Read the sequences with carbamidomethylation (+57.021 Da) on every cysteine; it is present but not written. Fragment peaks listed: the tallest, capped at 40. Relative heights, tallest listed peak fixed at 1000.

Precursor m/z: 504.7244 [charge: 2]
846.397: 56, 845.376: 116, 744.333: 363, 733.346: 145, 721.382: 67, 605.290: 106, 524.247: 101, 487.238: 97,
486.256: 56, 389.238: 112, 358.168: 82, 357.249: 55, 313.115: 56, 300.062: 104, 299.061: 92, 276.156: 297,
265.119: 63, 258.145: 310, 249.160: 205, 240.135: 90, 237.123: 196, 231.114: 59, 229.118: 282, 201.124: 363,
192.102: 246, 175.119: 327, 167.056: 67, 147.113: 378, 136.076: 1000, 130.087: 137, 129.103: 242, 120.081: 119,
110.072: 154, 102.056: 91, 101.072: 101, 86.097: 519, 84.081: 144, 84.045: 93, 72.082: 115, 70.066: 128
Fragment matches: Imm-Y (136.076) | y6 (744.333) | y1 (175.119) | a2 (237.123) | Imm-F (120.081) | y7 (845.376) | y4 (524.247) | b2 (265.119)
Peptide call: YTGYSFDR (high)
PTMs: none | Calculated mass: 1007.4349 Da | Cleavages seen: 4 of 7 | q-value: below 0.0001 | Protein: Stress-activated protein kinase JNK (bsk, P92208) | Protein's organism: Drosophila melanogaster | Precursor neutral mass: 1007.434 Da | Residues whose order the peaks leave open: G3-Y4, S5-D7

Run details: Taxon: Drosophila melanogaster. Recorded for this sample: material: flight muscle. Digested with trypsin. Measured on Q Exactive HF (HCD).